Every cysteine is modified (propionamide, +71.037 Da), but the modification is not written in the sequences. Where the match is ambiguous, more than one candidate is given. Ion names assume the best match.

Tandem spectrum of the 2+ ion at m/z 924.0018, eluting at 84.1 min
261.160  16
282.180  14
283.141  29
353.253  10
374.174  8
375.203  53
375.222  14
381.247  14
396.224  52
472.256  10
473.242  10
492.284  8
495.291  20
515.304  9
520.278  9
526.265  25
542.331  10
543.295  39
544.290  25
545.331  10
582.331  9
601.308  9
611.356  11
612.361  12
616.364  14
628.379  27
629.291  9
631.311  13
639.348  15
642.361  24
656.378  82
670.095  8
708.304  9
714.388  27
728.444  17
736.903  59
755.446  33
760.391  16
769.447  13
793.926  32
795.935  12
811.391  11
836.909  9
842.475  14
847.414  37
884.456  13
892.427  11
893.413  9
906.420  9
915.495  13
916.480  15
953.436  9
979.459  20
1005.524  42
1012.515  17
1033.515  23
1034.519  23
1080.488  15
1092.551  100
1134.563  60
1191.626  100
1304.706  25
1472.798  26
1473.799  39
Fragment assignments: 375.22 = y3 +LDK | 545.33 = y5 +GI | 616.36 = y6 +A | 1005.52 = y9 +PYE | 1092.55 = y10 +S | 1191.63 = y11 +V | 1304.71 = y12 +I | 736.90 = y14 2+ +PA | 793.93 = y15 2+ +N | 261.16 = b2 +FI | 375.20 = b3 +N | 472.26 = b4 +P | 543.30 = b5 +A | 656.38 = b6 +I | 755.45 = b7 +V | 842.48 = b8 +S | 526.27 = b5-NH3 | 639.35 = b6-NH3 | 628.38 = a6 | 915.50 = prec-NH3 2+ | 282.18 = int. PAI | 283.14 = int. NPA | 381.25 = int. PAIV | 396.22 = int. INPA | 631.31 = int. PYEAGI
Putative peptide: FINPAIVSPYEAGILDK
How sure: firm
Alternatives: n/a
Formula: C87H135N19O25
Monoisotopic mass: 1845.9877 Da
Precursor error: +0.8 ppm
Matched intensity: 57%
Backbone bonds with an ion: 10 of 16
Species: Homo sapiens
Neutral mass: 1845.989 Da
Probably mixed in: VLMEQLTSVSEELDVR, charge 2, m/z 924.48; its peaks: 473.24 = b4 | 714.39 = b6 | 847.41 = y7 | 1033.52 = y9 | 1134.56 = y10

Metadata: Species of origin: Homo sapiens. The digestion used trypsin. Acquisition instrument: timsTOF Pro.